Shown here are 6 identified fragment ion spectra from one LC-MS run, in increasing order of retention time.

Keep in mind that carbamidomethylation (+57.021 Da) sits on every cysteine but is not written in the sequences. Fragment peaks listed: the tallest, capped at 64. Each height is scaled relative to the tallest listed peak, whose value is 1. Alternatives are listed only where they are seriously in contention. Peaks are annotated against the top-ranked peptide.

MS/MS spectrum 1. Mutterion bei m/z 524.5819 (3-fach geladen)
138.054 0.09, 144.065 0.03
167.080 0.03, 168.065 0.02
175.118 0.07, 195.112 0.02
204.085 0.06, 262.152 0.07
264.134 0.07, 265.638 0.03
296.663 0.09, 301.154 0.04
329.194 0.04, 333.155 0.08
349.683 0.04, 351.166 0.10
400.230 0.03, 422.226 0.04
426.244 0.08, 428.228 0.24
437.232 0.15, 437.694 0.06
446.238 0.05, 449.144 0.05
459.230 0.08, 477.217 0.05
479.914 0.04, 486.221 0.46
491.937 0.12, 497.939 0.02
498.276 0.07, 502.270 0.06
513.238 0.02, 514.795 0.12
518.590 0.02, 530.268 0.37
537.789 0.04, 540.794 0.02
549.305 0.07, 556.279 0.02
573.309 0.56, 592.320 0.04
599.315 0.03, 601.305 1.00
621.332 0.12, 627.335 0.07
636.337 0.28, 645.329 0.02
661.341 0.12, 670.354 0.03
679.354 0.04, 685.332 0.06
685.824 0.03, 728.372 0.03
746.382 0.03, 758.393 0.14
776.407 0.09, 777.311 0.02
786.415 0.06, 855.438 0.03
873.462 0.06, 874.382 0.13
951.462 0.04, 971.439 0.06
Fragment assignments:
175.118 → y1 +R
329.194 → y3 +PG
426.244 → y4 +P
262.152 → y5(2+) +P
874.382 → y8 +PSS(+79.97)
437.694 → y8(2+)
971.439 → y9 +P
486.221 → y9(2+)
459.230 → b5
530.268 → b6 +A
265.638 → b6(2+)
601.305 → b7 +A
301.154 → b7(2+)
349.683 → b8(2+) +P
592.320 → y6-98
296.663 → y6-98(2+)
679.354 → y7-98
776.407 → y8-98
873.462 → y9-98
437.232 → y9-98(2+)
477.217 → y9-18(2+)
513.238 → b6-17
951.462 → b11-98
502.270 → a6
573.309 → a7
195.112 → int(PP)
449.144 → int(PPSS(+79.97))
Best candidate: RGSSAAAPPSS(+79.97)PPPGR (fairly confident)
Monoisotopic mass: 1570.7253 Da | Matched intensity: 61% | From protein: Serine/threonine-protein kinase 32C (Stk32c, Q8QZV4) | Location: 8-23 | Order taken from the database: R1-A5, P9-S11, P14-G15

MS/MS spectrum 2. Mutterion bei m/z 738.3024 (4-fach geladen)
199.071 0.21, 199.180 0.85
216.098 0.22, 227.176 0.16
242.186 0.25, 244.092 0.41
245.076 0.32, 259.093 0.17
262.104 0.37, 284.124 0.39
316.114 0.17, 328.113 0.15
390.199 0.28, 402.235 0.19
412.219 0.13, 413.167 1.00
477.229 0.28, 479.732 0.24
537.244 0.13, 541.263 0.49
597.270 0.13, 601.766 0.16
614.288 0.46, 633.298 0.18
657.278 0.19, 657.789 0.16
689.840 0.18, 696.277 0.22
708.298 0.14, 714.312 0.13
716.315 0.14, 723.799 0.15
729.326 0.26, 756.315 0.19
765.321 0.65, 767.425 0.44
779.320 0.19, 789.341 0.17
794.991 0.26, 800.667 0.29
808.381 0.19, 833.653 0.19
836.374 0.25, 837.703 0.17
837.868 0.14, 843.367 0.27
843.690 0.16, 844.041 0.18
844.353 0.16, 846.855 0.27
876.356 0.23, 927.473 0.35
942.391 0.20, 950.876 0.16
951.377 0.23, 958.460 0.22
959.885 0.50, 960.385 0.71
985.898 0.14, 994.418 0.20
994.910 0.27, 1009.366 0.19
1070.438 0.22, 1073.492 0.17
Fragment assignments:
262.104 → y2 +QD
390.199 → y3 +K
477.229 → y4 +S
614.288 → y5 +H
729.326 → y6 +D
958.460 → y8 +TK
479.732 → y8(2+)
1073.492 → y9 +D
537.244 → y9(2+)
601.766 → y10(2+) +E
723.799 → y12(2+) +DE
227.176 → b2 +LL
767.425 → b7
244.092 → y2-18
245.076 → y2-17
597.270 → y5-17
657.278 → y11-18(2+)
765.321 → y13-98(2+)
846.855 → y14-98(2+)
199.180 → a2
284.124 → int(PGE)
316.114 → int(GEE)
412.219 → int(KPGE)
413.167 → int(PGEE)
Best candidate: LLKPGEEPS(+79.97)EYT(+79.97)DEEDTKDHSKQD (fairly confident)
Monoisotopic mass: 2949.1842 Da | Matched intensity: 46% | From protein: Membrane-associated progesterone receptor component 2 (Pgrmc2, Q80UU9) | Location: 194-217 | Order taken from the database: K3-E7, P8-T12, D13-E14, T17-K18, Q23-D24

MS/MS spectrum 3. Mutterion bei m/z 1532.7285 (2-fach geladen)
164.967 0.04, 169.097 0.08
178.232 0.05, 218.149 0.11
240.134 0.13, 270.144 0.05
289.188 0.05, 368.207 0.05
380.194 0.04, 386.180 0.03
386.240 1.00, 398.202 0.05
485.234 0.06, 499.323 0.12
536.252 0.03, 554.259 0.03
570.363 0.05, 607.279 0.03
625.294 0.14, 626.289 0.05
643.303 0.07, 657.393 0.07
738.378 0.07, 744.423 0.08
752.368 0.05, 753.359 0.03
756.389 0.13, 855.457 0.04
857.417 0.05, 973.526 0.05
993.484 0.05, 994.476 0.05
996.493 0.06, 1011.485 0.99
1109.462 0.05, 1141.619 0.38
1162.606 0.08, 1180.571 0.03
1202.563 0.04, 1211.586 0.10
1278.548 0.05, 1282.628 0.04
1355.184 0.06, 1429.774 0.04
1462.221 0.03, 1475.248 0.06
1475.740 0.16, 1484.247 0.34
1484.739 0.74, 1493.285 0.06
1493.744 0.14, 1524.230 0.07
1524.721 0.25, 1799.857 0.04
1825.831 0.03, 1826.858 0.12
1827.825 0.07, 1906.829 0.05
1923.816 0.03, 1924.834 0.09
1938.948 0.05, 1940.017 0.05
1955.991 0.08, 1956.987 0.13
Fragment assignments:
218.149 → y2 +AK
289.188 → y3 +A
386.240 → y4 +P
499.323 → y5 +L
570.363 → y6 +A
657.393 → y7 +S
744.423 → y8 +S
973.526 → y10 +TQ
1141.619 → y12 +PA
1955.991 → y20
1109.462 → b11
1923.816 → b19
855.457 → y9-17
1938.948 → y20-17
1011.485 → b11-98
169.097 → int(PA)
240.134 → int(PAA)
270.144 → int(ATP)
398.202 → int(PATQ)
485.234 → int(PATQS)
1956.987 → y20 M+1
Best candidate: S(+79.97)ATPATDGRATPATEESTVPATQSSALPAAK (fairly confident)
Monoisotopic mass: 3063.4398 Da | Matched intensity: 49% | From protein: CaM kinase-like vesicle-associated protein (Camkv, Q3UHL1) | Location: 436-466 | Order taken from the database: S1-T11, P12-V19, P20-A21, T22-Q23, A30-K31

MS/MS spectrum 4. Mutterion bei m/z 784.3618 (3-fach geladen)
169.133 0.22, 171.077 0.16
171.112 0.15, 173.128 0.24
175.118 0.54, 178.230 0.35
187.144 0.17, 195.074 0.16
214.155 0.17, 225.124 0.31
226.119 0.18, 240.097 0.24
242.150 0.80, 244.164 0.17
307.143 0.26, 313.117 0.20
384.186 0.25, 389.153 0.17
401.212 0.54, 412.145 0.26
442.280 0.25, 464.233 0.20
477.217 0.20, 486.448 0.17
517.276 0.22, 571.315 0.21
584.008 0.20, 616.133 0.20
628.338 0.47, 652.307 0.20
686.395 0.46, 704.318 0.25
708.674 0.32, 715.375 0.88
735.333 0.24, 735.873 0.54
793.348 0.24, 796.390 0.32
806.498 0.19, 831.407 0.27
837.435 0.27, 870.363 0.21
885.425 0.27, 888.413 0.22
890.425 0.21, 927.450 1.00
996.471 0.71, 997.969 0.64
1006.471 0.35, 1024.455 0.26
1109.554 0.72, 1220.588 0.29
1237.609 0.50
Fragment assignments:
175.118 → y1 +R
401.212 → y3 +PE
571.315 → y5 +GL
628.338 → y6 +G
715.375 → y7 +S
927.450 → y9 +PD
464.233 → y9(2+)
242.150 → b2 +IQ
1024.455 → b19(2+)
384.186 → y3-17
996.471 → y10-98
1109.554 → y11-98
1237.609 → y12-98
1006.471 → y19-98(2+)
225.124 → b2-17
214.155 → a2
171.112 → int(GL)
Best candidate: IQQDSGCKVQIS(+79.97)PDSGGLPER (confident)
Monoisotopic mass: 2350.0624 Da | Matched intensity: 47% | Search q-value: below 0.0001 | From protein: Far upstream element-binding protein 2 (Khsrp, Q3U0V1) | Location: 171-191 | Order taken from the database: I1-Q2, Q3-S12, P13-D14, G17-L18

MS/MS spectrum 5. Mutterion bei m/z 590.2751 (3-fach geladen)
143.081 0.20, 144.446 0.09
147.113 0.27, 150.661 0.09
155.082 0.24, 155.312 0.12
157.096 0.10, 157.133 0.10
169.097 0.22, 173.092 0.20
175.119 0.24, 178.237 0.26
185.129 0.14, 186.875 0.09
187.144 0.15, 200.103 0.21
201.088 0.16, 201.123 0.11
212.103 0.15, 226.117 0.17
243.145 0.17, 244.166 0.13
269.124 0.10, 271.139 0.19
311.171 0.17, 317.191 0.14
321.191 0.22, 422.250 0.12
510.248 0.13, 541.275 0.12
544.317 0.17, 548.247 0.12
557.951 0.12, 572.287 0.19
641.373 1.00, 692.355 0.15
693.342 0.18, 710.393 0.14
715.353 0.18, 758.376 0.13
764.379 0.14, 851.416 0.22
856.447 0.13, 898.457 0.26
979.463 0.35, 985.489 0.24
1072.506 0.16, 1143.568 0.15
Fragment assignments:
175.119 → y1 +R
317.191 → y3 +AA
544.317 → y5 +NL
641.373 → y6 +P
321.191 → y6(2+)
143.081 → b2 +AA
200.103 → b3 +G
271.139 → b4 +A
898.457 → y9-98
985.489 → y10-98
1072.506 → y11-98
1143.568 → y12-98
572.287 → y12-98(2+)
243.145 → a4
Best candidate: AAGALGSASSGS(+79.97)MPNLAAR (fairly confident); AAGALGSASS(+79.97)GSMPNLAAR (doubtful)
Monoisotopic mass: 1767.7975 Da | Matched intensity: 40% | From protein: FERM domain-containing protein 4A (Frmd4a, Q8BIE6) | Location: 774-792 | Order taken from the database: L5-M13, N15-L16

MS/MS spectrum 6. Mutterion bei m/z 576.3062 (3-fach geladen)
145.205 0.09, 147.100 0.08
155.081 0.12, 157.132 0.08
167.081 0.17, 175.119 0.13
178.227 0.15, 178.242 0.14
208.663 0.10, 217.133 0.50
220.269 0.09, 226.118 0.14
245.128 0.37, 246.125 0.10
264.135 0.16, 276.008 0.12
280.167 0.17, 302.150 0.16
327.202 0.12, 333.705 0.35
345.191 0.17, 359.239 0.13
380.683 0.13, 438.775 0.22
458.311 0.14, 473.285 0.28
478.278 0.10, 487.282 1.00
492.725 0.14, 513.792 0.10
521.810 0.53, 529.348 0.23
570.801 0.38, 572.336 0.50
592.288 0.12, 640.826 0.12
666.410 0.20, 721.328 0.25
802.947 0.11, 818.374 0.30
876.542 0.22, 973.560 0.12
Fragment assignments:
175.119 → y1 +R
359.239 → y3 +AL
458.311 → y4 +V
529.348 → y5 +A
666.410 → y6 +H
333.705 → y6(2+)
876.542 → y8 +PL
438.775 → y8(2+)
570.801 → y10(2+) +PS(+79.97)
226.118 → b3 +AGP
473.285 → y9-98(2+)
521.810 → y10-98(2+)
572.336 → y11-98(2+)
302.150 → int(GPF)
Best candidate: AGPFLTPS(+79.97)PLHAVALR (confident)
Monoisotopic mass: 1725.8967 Da | Matched intensity: 41% | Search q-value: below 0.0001 | From protein: Dapper homolog 3 (Dact3, Q0PHV7) | Location: 210-225 | Order taken from the database: A1-P3, F4-T6, P7-S8, P9-L10, A14-L15

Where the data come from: The material is from Mus musculus. Mice were injected in the cortex or striatum with mouse alpha-synuclein preformed fibrils (PFFs) or monomeric alpha-synuclein as control to model early synucleinopathy. Phosphoproteomics of sensorimotor cortex homogenates 3 months post-injection compares PFF- versus monomer-injected animals for each injection site. Conditions of this sample: strain: C57; material: sensorimotor cortex homogenate; treatment: alpha-synuclein preformed fibrils; time: 3 months post-injection; extract: phosphopeptide enrichment (PolyMAC). The digest was prepared with trypsin. Instrument: Orbitrap Fusion Lumos; fragmentation: HCD.